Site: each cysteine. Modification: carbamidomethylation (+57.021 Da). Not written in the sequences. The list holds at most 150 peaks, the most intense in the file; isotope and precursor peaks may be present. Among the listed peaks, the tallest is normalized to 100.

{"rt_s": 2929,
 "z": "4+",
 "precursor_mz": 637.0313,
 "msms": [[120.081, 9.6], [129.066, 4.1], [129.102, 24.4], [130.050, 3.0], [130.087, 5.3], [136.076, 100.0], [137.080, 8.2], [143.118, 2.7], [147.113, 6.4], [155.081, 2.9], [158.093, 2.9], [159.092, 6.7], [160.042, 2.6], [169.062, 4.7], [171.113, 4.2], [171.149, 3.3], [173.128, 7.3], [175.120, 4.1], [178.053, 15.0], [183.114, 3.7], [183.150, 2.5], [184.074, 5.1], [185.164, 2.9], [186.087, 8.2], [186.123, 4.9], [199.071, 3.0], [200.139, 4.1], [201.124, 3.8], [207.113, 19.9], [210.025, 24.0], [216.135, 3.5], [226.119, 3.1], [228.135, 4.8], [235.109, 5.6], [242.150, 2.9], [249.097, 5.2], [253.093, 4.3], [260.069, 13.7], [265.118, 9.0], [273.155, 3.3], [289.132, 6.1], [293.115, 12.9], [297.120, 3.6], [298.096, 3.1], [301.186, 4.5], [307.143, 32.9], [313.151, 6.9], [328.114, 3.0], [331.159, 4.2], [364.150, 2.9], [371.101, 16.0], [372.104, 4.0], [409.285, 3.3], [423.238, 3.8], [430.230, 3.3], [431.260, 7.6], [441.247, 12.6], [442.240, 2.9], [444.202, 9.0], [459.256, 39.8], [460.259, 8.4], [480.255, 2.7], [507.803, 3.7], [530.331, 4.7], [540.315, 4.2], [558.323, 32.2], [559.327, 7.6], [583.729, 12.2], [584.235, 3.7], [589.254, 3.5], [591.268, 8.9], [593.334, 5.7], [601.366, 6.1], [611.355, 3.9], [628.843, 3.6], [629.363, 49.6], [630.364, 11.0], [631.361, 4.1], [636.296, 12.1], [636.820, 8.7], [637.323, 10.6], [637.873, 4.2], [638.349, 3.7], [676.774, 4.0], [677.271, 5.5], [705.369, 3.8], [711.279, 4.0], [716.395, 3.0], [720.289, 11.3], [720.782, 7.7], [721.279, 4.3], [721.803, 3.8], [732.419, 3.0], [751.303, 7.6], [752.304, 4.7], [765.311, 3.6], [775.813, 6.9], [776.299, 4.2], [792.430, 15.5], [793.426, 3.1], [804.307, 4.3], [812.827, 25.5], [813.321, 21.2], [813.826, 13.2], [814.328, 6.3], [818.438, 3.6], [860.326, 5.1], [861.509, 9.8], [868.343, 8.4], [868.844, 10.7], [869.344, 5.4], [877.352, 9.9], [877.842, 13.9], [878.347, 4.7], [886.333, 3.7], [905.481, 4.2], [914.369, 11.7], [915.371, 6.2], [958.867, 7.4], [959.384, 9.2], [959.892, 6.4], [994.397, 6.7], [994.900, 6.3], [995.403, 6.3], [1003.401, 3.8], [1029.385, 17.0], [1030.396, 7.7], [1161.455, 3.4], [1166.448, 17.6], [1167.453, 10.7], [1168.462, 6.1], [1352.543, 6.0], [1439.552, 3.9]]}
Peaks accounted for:
y1 +K: 147.113
y2 +C: 307.143
y3 +H: 444.202
y4 +F: 591.268
y5 +C: 751.303
y6 +Y: 914.369
y7 +D: 1029.385
y8 +H: 1166.448
y8++: 583.729
y9 +W: 1352.543
y9++: 676.774
y10 +S: 1439.552
y10++: 720.289
y12++ +GQ: 812.827
y13++ +E: 877.352
y14++ +Y: 958.867
y15++ +A: 994.397
b2 +KG: 186.123
b3 +S: 273.155
b5 +SV: 459.256
b6 +V: 558.323
b7 +A: 629.363
b8 +Y: 792.430
y1-H2O: 129.102
y1-NH3: 130.087
y2-H2O: 289.132
y10-H2O++: 711.279
y11-NH3++: 775.813
y12-NH3++: 804.307
y13-H2O++: 868.343
y13-NH3++: 868.844
b5-H2O: 441.247
b6-H2O: 540.315
b7-H2O: 611.355
a5: 431.260
a6: 530.331
a7: 601.366
internal VA-CO: 143.118
internal GQ-CO: 158.093
internal VA: 171.113
internal GQ: 186.087
internal AY-CO: 207.113
internal AY: 235.109
internal HD: 253.093
internal YE-CO: 265.118
internal YE: 293.115
internal HC: 298.096
internal GSSV: 331.159
internal AYE: 364.150
imm F: 120.081
imm Y: 136.076
imm W: 159.092
imm Y 13C: 137.080
b5 13C: 460.259
b6 13C: 559.327
y8++ 13C: 584.235
b7 13C: 630.364
y9++ 13C: 677.271
y5 13C: 752.304
b8 13C: 793.426
y13-NH3++ 13C: 869.344
y6 13C: 915.371
y15++ 13C: 994.900
y15++ 13C2: 995.403
y7 13C: 1030.396
y8 13C: 1167.453
y8 13C2: 1168.462
Candidate: KGSSVVAYEGQSWHDYCFHCK
How sure: high, 99%
Mods: only the fixed ones
Calculated monoisotopic mass: 2544.0951 Da
Matched intensity: 66%
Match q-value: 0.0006
Measured neutral mass: 2544.096 Da
Residues whose order the peaks leave open: K1-G2, S4-V5, G10-Q11

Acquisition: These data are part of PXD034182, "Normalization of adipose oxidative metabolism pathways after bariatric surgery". Sample from Homo sapiens. Conditions of this sample: material: subcutaneous abdominal adipose tissue; clinical group: morbid obesity; time: baseline (at surgery). Peptides were produced with trypsin as the protease. Peptides were fragmented with HCD and the spectra were recorded on Q Exactive HF.